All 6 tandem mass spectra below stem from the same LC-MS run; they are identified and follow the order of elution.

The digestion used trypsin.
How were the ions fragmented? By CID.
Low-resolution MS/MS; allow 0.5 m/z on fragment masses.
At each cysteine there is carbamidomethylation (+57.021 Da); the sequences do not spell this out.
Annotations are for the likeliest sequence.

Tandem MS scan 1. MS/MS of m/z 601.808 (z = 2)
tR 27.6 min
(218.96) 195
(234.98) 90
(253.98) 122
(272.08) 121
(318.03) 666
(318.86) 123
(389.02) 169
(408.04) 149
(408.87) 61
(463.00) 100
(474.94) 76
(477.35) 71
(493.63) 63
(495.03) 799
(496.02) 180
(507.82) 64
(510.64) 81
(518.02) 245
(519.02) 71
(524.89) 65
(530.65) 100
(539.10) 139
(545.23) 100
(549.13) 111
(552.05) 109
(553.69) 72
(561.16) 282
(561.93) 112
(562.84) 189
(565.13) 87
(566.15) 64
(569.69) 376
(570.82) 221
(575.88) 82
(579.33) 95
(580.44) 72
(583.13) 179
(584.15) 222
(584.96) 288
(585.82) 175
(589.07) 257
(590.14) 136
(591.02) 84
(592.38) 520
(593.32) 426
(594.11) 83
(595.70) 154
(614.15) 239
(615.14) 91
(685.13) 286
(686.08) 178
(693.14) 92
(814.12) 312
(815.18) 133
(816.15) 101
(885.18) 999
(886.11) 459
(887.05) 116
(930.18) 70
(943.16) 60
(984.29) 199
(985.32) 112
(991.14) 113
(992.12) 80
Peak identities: 218.96 = b2, 318.03 = b3, 389.02 = b4 or y3, 518.02 = b5, 519.02 = b5 M+1, 589.07 = b6, 592.38 = prec-H2O++, 614.15 = y5, 615.14 = y5 M+1, 685.13 = y6, 814.12 = y7 or b8, 885.18 = y8, 886.11 = y8 M+1, 943.16 = b9, 984.29 = y9, 985.32 = y9 M+1
Hits:
#1 M(ox)AVAEAPQEIK 99%

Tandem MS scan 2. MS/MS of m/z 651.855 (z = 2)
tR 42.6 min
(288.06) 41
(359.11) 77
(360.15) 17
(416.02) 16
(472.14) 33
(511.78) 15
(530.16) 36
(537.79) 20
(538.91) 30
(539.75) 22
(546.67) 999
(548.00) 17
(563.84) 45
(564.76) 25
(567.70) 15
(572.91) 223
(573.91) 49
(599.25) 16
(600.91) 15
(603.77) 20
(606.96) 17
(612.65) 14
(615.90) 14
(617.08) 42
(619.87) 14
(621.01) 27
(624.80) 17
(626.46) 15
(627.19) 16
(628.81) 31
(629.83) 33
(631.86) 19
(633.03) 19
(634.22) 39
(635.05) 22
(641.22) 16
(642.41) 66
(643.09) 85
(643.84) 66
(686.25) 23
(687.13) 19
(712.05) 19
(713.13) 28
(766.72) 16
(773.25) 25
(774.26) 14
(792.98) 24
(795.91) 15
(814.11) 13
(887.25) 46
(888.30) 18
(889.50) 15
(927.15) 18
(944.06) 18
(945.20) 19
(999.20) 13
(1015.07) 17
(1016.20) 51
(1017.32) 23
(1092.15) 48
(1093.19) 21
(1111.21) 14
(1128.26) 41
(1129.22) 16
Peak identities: 288.06 = y2, 359.11 = y3, 360.15 = y3 M+1, 472.14 = y4, 530.16 = b5, 572.91 = y10++ or y5, 617.08 = b6, 686.25 = y6, 713.13 = b7-NH3, 773.25 = y7, 774.26 = y7 M+1, 887.25 = y8, 888.30 = y8 M+1, 1128.26 = b11, 1129.22 = b11 M+1
Hits:
#1 SAQENSITLAIR 99%

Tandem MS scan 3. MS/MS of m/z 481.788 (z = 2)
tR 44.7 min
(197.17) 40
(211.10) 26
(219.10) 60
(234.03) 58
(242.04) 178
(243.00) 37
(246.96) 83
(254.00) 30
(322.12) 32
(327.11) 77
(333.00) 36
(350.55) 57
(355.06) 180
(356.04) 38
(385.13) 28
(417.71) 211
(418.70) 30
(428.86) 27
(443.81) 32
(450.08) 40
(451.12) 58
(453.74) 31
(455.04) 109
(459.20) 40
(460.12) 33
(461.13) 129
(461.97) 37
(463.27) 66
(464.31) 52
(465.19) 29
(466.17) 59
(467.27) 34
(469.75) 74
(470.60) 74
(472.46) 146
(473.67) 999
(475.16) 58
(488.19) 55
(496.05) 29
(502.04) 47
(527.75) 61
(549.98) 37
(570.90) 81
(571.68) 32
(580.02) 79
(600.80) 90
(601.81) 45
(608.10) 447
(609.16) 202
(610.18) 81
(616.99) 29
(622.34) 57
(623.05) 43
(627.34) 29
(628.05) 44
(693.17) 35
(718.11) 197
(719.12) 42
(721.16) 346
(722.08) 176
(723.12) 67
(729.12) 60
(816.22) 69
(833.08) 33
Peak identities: 234.03 = y2, 242.04 = b3, 333.00 = y3, 355.06 = b4, 356.04 = b4 M+1, 417.71 = y7++, 461.13 = y4, 461.97 = y4 M+1, 472.46 = prec-H2O++, 473.67 = prec-NH3++, 502.04 = b5, 608.10 = y5, 609.16 = y5 M+1, 721.16 = y6, 722.08 = y6 M+1, 729.12 = b7
Hits:
#1 AGIIFQVSK 99%

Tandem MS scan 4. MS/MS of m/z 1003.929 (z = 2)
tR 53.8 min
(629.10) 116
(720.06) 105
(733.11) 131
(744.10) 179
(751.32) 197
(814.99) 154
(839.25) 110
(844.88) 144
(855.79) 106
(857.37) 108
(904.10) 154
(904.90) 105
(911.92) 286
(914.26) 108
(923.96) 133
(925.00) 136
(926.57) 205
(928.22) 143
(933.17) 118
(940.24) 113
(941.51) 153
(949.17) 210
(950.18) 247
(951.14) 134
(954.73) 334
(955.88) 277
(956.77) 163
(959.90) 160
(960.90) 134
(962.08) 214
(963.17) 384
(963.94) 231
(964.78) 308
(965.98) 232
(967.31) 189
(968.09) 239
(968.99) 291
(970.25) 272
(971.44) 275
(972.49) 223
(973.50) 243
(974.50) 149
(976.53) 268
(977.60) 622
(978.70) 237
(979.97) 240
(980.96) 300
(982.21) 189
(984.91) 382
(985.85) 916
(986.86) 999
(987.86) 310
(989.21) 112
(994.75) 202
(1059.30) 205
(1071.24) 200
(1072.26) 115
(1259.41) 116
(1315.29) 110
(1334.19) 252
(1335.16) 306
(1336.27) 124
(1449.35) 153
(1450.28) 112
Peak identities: 904.10 = y15++, 1059.30 = b9
Hits:
#1 SLEEVDPCEDLSDDDIR 90%

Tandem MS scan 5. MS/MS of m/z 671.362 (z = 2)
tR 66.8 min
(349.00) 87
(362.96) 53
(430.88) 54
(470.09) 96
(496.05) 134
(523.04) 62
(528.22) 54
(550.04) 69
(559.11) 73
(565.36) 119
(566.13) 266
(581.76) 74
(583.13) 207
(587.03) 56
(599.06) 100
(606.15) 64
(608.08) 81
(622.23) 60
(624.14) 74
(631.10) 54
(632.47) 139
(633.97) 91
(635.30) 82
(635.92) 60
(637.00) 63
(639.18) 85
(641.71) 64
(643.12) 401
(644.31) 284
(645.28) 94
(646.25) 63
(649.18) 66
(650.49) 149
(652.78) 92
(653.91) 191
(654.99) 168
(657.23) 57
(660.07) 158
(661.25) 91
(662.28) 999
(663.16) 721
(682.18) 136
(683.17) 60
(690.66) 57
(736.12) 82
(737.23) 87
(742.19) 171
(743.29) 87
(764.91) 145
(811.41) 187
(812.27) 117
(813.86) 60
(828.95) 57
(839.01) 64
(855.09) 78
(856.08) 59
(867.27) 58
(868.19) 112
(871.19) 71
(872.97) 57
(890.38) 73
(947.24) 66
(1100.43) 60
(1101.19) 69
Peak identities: 349.00 = y3, 470.09 = b5-NH3, 496.05 = y4, 583.13 = b6-NH3, 643.12 = y5, 662.28 = prec-H2O++, 682.18 = b7-NH3, 683.17 = b7-NH3 M+1, 742.19 = y6, 743.29 = y6 M+1, 1100.43 = y10
Hits:
#1 QLSSALVFFSSR 99%

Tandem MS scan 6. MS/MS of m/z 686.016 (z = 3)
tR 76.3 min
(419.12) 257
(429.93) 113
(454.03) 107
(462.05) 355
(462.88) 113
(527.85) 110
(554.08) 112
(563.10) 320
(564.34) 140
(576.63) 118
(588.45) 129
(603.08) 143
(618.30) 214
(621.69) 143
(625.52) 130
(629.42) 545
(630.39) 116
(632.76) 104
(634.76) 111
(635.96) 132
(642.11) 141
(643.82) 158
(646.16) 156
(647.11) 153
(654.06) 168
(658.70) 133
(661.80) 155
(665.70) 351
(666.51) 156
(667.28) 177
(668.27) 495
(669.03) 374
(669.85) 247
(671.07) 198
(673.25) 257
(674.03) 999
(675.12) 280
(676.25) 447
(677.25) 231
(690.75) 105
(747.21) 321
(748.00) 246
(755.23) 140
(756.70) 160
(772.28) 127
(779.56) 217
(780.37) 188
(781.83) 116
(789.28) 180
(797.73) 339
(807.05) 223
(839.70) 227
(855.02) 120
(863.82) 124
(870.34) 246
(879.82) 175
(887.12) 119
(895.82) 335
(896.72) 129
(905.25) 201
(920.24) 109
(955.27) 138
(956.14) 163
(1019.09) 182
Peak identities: 462.05 = y4, 462.88 = y4 M+1, 563.10 = y5, 576.63 = b10++, 646.16 = b6, 676.25 = y6, 677.25 = y6 M+1, 690.75 = b12++, 747.21 = b13++, 789.28 = y7, 797.73 = b14++, 863.82 = y15++, 895.82 = b16-H2O++
Hits:
#1 ETVSQTDYEVDLITTLTK 90%